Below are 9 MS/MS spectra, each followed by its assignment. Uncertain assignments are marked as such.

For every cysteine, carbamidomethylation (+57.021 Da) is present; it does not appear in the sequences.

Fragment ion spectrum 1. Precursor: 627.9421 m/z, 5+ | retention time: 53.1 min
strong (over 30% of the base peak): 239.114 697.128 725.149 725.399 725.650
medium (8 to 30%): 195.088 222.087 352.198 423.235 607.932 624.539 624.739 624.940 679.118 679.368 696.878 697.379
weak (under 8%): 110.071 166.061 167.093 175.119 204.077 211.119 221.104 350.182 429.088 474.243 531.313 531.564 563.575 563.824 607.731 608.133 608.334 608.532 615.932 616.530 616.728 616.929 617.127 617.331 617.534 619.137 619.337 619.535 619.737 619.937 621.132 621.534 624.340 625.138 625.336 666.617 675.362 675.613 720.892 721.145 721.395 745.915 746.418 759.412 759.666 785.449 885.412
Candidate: THLAPYSDELRQRLAARLEALKENGGAR (fairly confident)
From protein: Apolipoprotein A-I (APOA1, P02647)
Ions assigned: y1 = 175.119, y5 = 474.243, y27^5 = 607.731, b2 = 239.114, b3 = 352.198, b4 = 423.235, b8 = 885.412, b2-H2O = 221.104, a2 = 211.119, precursor-H2O^5 = 624.340, precursor-NH3^5 = 624.539, Imm-H = 110.071, y27^5 isotope = 607.932, y27^5 2nd isotope = 608.133, y27^5 3rd isotope = 608.334, precursor-NH3^5 isotope = 624.739, precursor-NH3^5 2nd isotope = 624.940, precursor-NH3^5 3rd isotope = 625.138

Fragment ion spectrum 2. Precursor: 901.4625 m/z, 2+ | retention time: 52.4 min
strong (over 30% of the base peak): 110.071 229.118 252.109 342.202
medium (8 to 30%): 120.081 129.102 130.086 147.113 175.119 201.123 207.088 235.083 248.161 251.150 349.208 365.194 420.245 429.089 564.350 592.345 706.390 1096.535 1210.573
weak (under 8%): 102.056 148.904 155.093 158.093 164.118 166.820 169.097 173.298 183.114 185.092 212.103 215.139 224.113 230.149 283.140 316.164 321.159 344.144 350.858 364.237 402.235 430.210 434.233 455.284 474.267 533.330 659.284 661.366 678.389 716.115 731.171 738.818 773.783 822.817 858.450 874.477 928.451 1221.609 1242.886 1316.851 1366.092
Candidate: VELLHN[+0.9840]PAFCSLATTK (tentative); else VELLHNPAFCSLATTK selected as M+1 (tentative)
Deamidation and a 13C precursor both add about 1 Da.
From protein: Complement C3 (C3, P01024)
Ions assigned for the first candidate: y1 = 147.113, y2 = 248.161, y3 = 349.208, y4 = 420.245, y5 = 533.330, y11 = 1210.573, b2 = 229.118, b3 = 342.202, b4 = 455.284, b5 = 592.345, y1-H2O = 129.102, y1-NH3 = 130.086, y2-H2O = 230.149, y4-H2O = 402.235, a2 = 201.123, a5 = 564.350, int PA = 169.097, int LH = 251.150, int PAF = 316.164, int LLH = 364.237, Imm-E = 102.056, Imm-H = 110.071, Imm-F = 120.081

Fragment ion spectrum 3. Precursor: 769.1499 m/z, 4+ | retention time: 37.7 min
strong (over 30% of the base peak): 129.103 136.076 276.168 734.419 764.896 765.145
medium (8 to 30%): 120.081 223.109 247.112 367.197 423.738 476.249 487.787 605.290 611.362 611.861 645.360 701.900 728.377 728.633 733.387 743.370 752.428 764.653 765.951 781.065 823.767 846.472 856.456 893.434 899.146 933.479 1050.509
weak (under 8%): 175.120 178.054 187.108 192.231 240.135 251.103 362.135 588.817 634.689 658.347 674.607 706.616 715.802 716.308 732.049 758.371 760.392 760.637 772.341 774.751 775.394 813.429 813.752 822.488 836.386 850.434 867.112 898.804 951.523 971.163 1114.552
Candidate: YSEKEDKYEEEIKLLSDKLKEAETR (confident)
From protein: Tropomyosin alpha-4 chain (TPM4, P67936)
Ions assigned: y1 = 175.120, y2 = 276.168, y4 = 476.249, y5 = 605.290, y6 = 733.387, y6++ = 367.197, y7 = 846.472, y7++ = 423.738, y8++ = 487.787, y10++ = 588.817, y11++ = 645.360, y12++ = 701.900, y13++ = 765.951, y14++ = 822.488, y16++ = 951.523, y16+++ = 634.689, y18+++ = 732.049, y19+++ = 774.751, y22+++ = 898.804, y24++++ = 728.377, b2 = 251.103, b11++ = 715.802, b12++ = 772.341, b13++ = 836.386, b17++ = 1050.509, b18++ = 1114.552, b18+++ = 743.370, b19+++ = 781.065, b20+++ = 823.767, b23+++ = 933.479, b3-H2O = 362.135, a2 = 223.109, precursor-H2O++++ = 764.653, precursor-NH3++++ = 764.896, Imm-Y = 136.076, b11++ isotope = 716.308, y24++++ isotope = 728.633, precursor-NH3++++ isotope = 765.145, y22+++ isotope = 899.146

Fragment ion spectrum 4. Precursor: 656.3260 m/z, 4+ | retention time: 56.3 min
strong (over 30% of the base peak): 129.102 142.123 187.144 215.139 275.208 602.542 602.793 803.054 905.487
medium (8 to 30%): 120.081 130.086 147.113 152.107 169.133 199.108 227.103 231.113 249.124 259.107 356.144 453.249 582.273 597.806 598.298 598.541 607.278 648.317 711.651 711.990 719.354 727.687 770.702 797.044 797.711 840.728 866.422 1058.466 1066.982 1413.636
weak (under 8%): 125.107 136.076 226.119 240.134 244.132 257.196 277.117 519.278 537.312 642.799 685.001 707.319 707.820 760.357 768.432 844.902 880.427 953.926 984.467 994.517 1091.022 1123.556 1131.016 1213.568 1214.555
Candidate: LTPEEIERMVNDAEKFAEEDKK selected as M+1 (fairly confident)
From protein: Endoplasmic reticulum chaperone BiP (HSPA5, P11021)
Ions assigned: y1 = 147.113, y2 = 275.208, y4 = 519.278, y5 = 648.317, y6 = 719.354, y7 = 866.422, y8 = 994.517, y9 = 1123.556, y10++ = 597.806, y18++ = 1091.022, y18+++ = 727.687, y19+++ = 770.702, y20+++ = 803.054, y20++++ = 602.542, b2 = 215.139, y1-H2O = 129.102, y1-NH3 = 130.086, y2-H2O = 257.196, a2 = 187.144, int PEE = 356.144, Imm-F = 120.081, y20++++ isotope = 602.793

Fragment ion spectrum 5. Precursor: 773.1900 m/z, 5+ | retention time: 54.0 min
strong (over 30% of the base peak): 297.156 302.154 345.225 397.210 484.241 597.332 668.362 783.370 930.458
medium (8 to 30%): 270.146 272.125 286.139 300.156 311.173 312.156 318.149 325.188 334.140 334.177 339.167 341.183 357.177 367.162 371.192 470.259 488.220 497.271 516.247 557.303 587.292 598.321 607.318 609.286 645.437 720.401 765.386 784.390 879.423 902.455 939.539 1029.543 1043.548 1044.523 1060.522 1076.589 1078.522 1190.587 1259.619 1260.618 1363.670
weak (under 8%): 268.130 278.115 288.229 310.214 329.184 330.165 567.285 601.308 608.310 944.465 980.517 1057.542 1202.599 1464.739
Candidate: VMAVDALASSHPLSTPASEIN[+0.9840]TPAQISELFDAISYSK (tentative); else VMAVDALASSHPLSTPASEINTPAQ[+0.9840]ISELFDAISYSK (doubtful); else VMAVDALASSHPLSTPASEINTPAQISELFDAISYSK selected as M+1 (doubtful)
From protein: Aminopeptidase N (ANPEP, P15144)
Ions assigned for the first candidate: y3 = 397.210, y4 = 484.241, y5 = 597.332, y6 = 668.362, y8 = 930.458, y9 = 1043.548, y11 = 1259.619, b3 = 302.154, b5 = 516.247, b6 = 587.292, y7-H2O = 765.386, int TPA = 270.146, int AVD = 286.139, int PAQ = 297.156, int DAL = 300.156, int QIS-H2O = 311.173, int SEI-H2O = 312.156, int QIS = 329.184, int SEI = 330.165, int FDA = 334.140, int AVDA = 357.177, int DALA = 371.192, int PAQIS = 497.271, y11 isotope = 1260.618

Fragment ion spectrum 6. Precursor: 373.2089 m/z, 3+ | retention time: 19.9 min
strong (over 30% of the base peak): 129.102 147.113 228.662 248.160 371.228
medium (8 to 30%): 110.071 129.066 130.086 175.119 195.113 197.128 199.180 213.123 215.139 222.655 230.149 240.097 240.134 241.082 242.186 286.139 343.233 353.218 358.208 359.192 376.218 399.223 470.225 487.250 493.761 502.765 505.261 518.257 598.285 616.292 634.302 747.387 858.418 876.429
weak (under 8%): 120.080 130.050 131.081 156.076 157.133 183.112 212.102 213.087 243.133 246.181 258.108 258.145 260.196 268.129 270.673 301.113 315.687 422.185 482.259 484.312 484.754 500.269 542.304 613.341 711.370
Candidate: LKQ[+0.9840]IEEQTK (confident)
From protein: Moesin (MSN, P26038)
Ions assigned: y1 = 147.113, y2 = 248.160, y3 = 376.218, y4 = 505.261, y5 = 634.302, y6 = 747.387, y7 = 876.429, y8++ = 502.765, b2 = 242.186, b3 = 371.228, b4 = 484.312, y1-H2O = 129.102, y1-NH3 = 130.086, y2-H2O = 230.149, y3-H2O = 358.208, y3-NH3 = 359.192, y4-H2O = 487.250, y5-H2O = 616.292, y7-H2O = 858.418, y8-H2O++ = 493.761, b3-H2O = 353.218, a3 = 343.233, int Q[+0.9840]I-CO = 215.139, int EQ-H2O = 240.097, int Q[+0.9840]I = 243.133, int EQ = 258.108, int KQ[+0.9840] = 258.145, int KQ[+0.9840]IE = 500.269

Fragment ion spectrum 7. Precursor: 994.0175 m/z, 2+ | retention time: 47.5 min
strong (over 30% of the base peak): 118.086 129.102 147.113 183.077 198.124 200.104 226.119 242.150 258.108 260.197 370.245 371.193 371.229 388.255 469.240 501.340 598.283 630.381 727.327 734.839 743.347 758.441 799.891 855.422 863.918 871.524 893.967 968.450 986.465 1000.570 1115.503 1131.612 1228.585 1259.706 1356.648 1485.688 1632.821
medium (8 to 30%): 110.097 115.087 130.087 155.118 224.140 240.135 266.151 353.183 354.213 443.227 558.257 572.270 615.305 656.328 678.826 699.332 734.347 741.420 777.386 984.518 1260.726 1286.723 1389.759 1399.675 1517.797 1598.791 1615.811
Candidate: [+42.0106]-ALKDEEKMELQEIQLK (fairly confident)
From protein: Tropomyosin alpha-3 chain (TPM3, P06753)
Ions assigned: y1 = 147.113, y2 = 260.197, y3 = 388.255, y4 = 501.340, y5 = 630.381, y6 = 758.441, y7 = 871.524, y8 = 1000.570, y9 = 1131.612, y10 = 1259.706, y12 = 1517.797, y13 = 1632.821, b10++ = 615.305, y1-H2O = 129.102, y1-NH3 = 130.087, y3-H2O = 370.245, y3-NH3 = 371.229, y6-NH3 = 741.420, b14-H2O++ = 855.422, int ELQ-H2O = 353.183, int ELQ = 371.193

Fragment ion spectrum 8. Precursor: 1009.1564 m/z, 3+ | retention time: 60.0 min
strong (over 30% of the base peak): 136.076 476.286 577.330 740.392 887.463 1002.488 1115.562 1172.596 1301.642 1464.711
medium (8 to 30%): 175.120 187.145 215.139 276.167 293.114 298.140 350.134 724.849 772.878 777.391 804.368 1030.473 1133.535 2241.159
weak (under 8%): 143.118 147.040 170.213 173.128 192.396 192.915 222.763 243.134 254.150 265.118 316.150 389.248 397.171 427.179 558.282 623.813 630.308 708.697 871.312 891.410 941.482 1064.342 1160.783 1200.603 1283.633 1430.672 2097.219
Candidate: TLSSSTQAN[+0.9840]LEIDSLYEGIDFYTSITR (leaning); else TLSSSTQ[+0.9840]ANLEIDSLYEGIDFYTSITR (doubtful)
Too few site-determining ions to place the modification firmly.
From protein: Heat shock 70 kDa protein 1-like (HSPA1L, P34931)
Ions assigned for the first candidate: y1 = 175.120, y2 = 276.167, y3 = 389.248, y4 = 476.286, y5 = 577.330, y6 = 740.392, y7 = 887.463, y8 = 1002.488, y9 = 1115.562, y9++ = 558.282, y10 = 1172.596, y11 = 1301.642, y12 = 1464.711, b2 = 215.139, b9 = 891.410, b11 = 1133.535, y11-H2O = 1283.633, b14-H2O = 1430.672, a2 = 187.145, int LE = 243.134, int YT = 265.118, int YE = 293.114, int IDS-H2O = 298.140, int IDS = 316.150, int YEG = 350.134, Imm-Y = 136.076

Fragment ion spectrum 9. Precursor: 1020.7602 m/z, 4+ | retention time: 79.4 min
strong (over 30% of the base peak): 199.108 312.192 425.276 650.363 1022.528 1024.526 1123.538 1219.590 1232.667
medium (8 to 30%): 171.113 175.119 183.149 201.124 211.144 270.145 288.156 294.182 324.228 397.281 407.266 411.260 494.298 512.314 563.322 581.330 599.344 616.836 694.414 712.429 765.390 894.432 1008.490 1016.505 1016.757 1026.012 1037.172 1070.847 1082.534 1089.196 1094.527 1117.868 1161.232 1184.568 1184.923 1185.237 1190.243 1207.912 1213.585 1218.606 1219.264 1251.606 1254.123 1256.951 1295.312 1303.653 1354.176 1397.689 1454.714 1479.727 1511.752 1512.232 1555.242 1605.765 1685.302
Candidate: TPLLSSLSATSNNSTVACIDRNGLQSCPIKEDSFLQR (confident)
From protein: Epidermal growth factor receptor (EGFR, P00533)
Ions assigned: y1 = 175.119, y5 = 650.363, y6 = 765.390, y7 = 894.432, y8 = 1022.528, y10 = 1232.667, y10++ = 616.836, y12 = 1479.727, y17++ = 1024.526, y20++ = 1218.606, y21++ = 1254.123, y22++ = 1303.653, y23++ = 1354.176, y24++ = 1397.689, y25++ = 1454.714, y27++ = 1555.242, y27+++ = 1037.172, y28++ = 1605.765, y28+++ = 1070.847, y29+++ = 1094.527, y30+++ = 1123.538, y31+++ = 1161.232, y32+++ = 1190.243, y33+++ = 1219.264, y34+++ = 1256.951, b2 = 199.108, b3 = 312.192, b4 = 425.276, b5 = 512.314, b6 = 599.344, b7 = 712.429, b3-H2O = 294.182, b4-H2O = 407.266, b5-H2O = 494.298, b6-H2O = 581.330, b7-H2O = 694.414, a2 = 171.113, a4 = 397.281, precursor-NH3++++ = 1016.505, int PL-CO = 183.149, int LS = 201.124, int PL = 211.144, int LSS-H2O = 270.145, int LSS = 288.156, int PLL = 324.228, int PLLS = 411.260, precursor-NH3++++ isotope = 1016.757, y33+++ isotope = 1219.590

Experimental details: Species: Homo sapiens. Proteins were proteolysed with trypsin. Precursor fragmentation: HCD.